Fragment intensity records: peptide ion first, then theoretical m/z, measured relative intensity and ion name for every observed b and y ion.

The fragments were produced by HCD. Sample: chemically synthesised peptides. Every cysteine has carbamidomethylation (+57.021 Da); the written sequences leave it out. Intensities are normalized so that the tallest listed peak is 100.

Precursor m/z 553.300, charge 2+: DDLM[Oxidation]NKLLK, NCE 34
147.113 100 y1
231.061 28 b2
260.197 35 y2
344.145 17 b3
373.281 16 y3
381.731 6 y6++
438.273 32 y7++
491.181 12 b4
495.786 11 y8++
501.376 8 y4
605.224 6 b5
615.419 24 y5
733.319 7 b6
762.454 32 y6
846.403 25 b7
875.538 7 y7
959.487 16 b8

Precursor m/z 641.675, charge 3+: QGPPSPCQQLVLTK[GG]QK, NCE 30
147.113 18 y1
186.087 7 b2
275.171 10 y2
283.140 13 b3
366.224 6 y5++
467.225 25 b5
517.309 18 y3
618.357 56 y4
724.308 8 b7
728.901 54 y11++
731.441 100 y5
772.417 17 y12++
820.943 22 y13++
830.509 94 y6
852.367 8 b8
869.469 29 y14++
943.594 46 y7
980.425 23 b9
1071.652 13 y8
1093.510 12 b10

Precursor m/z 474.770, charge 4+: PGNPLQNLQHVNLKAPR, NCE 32
155.081 36 b2
172.108 2 y3++
175.119 18 y1
236.156 2 y4++
269.124 91 b3
272.172 32 y2
312.191 2 y8+++
343.209 58 y3
349.719 7 y6++
366.177 100 b4
392.572 6 y10+++
399.253 15 y7++
430.586 2 y11+++
467.783 73 y8++
471.304 32 y4
479.261 37 b5
510.967 3 y13+++
531.812 30 y9++
543.318 62 y14+++
581.332 5 y15+++
584.388 17 y5
588.354 30 y10++
600.339 3 y16+++
607.320 19 b6
645.375 76 y11++
656.841 3 b12++
698.431 63 y6
709.405 41 y12++
721.363 19 b7
765.947 21 y13++
797.499 42 y7
814.473 13 y14++
834.447 3 b8
934.558 35 y8
1062.617 10 y9

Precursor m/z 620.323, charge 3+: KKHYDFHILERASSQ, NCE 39
129.102 100 b2++
147.076 62 y1
234.108 7 y2
257.197 8 b2
478.741 12 b7++
520.778 6 y9++
548.279 10 y5
557.319 3 b4
677.321 16 y6
734.396 3 b11++
790.405 68 y7
801.887 7 y13++
819.415 4 b6
903.489 40 y8
956.474 4 b7
1040.548 9 y9
1187.617 7 y10
1302.644 7 y11
1465.707 3 y12

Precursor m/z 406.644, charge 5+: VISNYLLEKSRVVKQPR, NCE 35
175.119 20 y1
213.160 14 b2
272.172 23 y2
300.192 4 b3
366.568 3 y9+++
400.230 10 y3
409.582 4 y10+++
414.235 4 b4
441.785 3 y7++
447.277 24 y11+++
484.972 9 y12+++
485.301 36 y8++
528.325 15 y4
539.326 6 y13+++
549.349 72 y9++
577.298 6 b5
606.351 5 y15+++
613.870 95 y10++
627.394 7 y5
670.412 100 y11++
726.462 5 y6
726.954 40 y12++
808.486 14 y13++

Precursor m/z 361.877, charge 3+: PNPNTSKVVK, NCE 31
147.113 57 y1
173.128 4 y3++
212.103 100 b2
246.181 37 y2
309.156 3 b3
345.250 27 y3
423.199 4 b4
436.764 41 y8++
473.345 12 y4
560.377 15 y5
661.424 28 y6
775.467 41 y7
872.520 3 y8

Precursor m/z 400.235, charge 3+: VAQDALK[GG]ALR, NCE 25
171.113 37 b2
175.119 24 y1
288.203 25 y2
299.171 6 b3
301.193 24 y4++
357.735 23 y5++
359.240 100 y3
393.253 12 y6++
414.198 9 b4
450.767 10 y7++
485.235 15 b5
514.796 22 y8++
550.315 65 y9++
598.320 7 b6
601.378 74 y4
714.462 23 y5
785.499 20 y6
900.526 52 y7
911.495 1 b8

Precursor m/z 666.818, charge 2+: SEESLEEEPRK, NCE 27
147.113 5 y1
217.082 96 b2
303.214 3 y2
346.124 37 b3
394.201 2 y6++
400.267 61 y3
433.157 28 b4
450.743 6 y7++
494.259 34 y8++
529.309 34 y4
546.241 9 b5
558.780 81 y9++
593.765 3 b10++
623.302 15 y10++
658.352 76 y5
675.283 10 b6
787.394 100 y6
804.326 7 b7
900.479 40 y7
933.368 8 b8
987.511 70 y8
1116.553 50 y9
1186.522 4 b10

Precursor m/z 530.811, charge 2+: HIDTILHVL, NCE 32
132.102 39 y1
231.170 12 y2
251.150 28 b2
366.177 3 b3
368.229 18 y3
415.730 90 b7++
465.264 20 b8++
467.225 7 b4
481.313 4 y4
580.309 41 b5
693.393 100 b6
810.472 13 y7
830.452 10 b7
923.556 6 y8

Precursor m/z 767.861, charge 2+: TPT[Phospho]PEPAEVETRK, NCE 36
147.113 1 y1
199.108 14 b2
303.214 2 y2
404.262 17 y3
465.256 29 y8++
533.304 7 y4
578.304 12 y10++
632.373 14 y5
761.415 9 y6
832.452 9 y7
929.505 100 y8
1058.548 18 y9
1155.600 72 y10

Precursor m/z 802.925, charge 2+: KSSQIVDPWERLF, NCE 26
166.086 1 y1
216.134 5 b2
303.166 1 b3
431.225 2 b4
435.271 6 y3
544.309 10 b5
564.314 2 y4
643.377 13 b6
663.844 8 b11++
720.386 15 b12++
738.878 2 y12++
750.393 1 y5
758.404 69 b7
847.446 100 y6
962.473 21 y7
1061.542 19 y8
1170.579 2 b10
1174.625 6 y9
1302.684 2 y10
1389.716 4 y11
1476.748 4 y12

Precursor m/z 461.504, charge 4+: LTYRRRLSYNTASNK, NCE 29
147.113 43 y1
215.139 7 b2
260.640 7 y5++
261.156 10 y2
348.188 43 y3
349.545 7 b8+++
419.225 33 y4
437.237 10 y11+++
441.914 43 b10+++
475.597 90 b11+++
499.276 77 b12+++
520.273 27 y5
528.286 83 b13+++
534.303 23 b4
566.301 100 b14+++
605.346 13 b9++
662.368 30 b10++
712.891 10 b11++
748.410 27 b12++